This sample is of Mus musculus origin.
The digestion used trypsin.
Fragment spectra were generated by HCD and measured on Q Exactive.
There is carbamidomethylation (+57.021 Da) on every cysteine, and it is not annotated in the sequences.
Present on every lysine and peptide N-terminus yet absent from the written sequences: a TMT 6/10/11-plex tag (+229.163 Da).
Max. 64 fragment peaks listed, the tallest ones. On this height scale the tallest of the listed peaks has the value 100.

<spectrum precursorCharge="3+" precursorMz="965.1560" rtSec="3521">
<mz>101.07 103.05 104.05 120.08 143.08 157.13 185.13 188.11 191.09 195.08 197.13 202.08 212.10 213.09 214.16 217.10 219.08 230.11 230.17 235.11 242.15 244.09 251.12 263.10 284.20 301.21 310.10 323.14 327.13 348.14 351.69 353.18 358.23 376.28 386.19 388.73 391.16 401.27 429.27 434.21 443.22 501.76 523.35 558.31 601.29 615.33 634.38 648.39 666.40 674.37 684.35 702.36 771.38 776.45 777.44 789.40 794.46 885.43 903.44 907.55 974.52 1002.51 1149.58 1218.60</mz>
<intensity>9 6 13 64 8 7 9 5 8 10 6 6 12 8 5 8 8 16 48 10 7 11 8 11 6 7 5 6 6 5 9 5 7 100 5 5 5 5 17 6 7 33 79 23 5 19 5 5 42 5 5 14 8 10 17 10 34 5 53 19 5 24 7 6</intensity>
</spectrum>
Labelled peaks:
376.28,y1
523.35,y2
666.40,y3
794.46,y4
907.55,y5
301.21,b1
358.23,b2
429.27,b3
558.31,b4
615.33,b5
702.36,b6
789.40,b7
903.44,b8
1002.51,b9
1149.58,b10
648.39,y3-18
776.45,y4-18
777.44,y4-17
388.73,y4-18(2+)
684.35,b6-18
771.38,b7-18
885.43,b8-18
1218.60,b11-18
401.27,a3
674.37,a6
974.52,a9
191.09,internal SM-28
202.08,internal SN
212.10,internal QT-18
214.16,internal QI-28
217.10,internal FS-18
219.08,internal SM
230.11,internal QT
235.11,internal FS
242.15,internal QI
244.09,internal DQ
263.10,internal FD
391.16,internal FDQ
101.07,immonium Q
104.05,immonium M
120.08,immonium F
230.17,intact tag
Possible sequences:
* AGAEGSSNVFSMFDQTQIQE(+14.02)FK, high
Elemental formula: C122[13C]8H199N29[15N]2O41S
Monoisotopic mass: 2892.4370 Da
Precursor mass error: +3.2 ppm
Species: Mus musculus
Residues whose order the peaks leave open: S11-Q17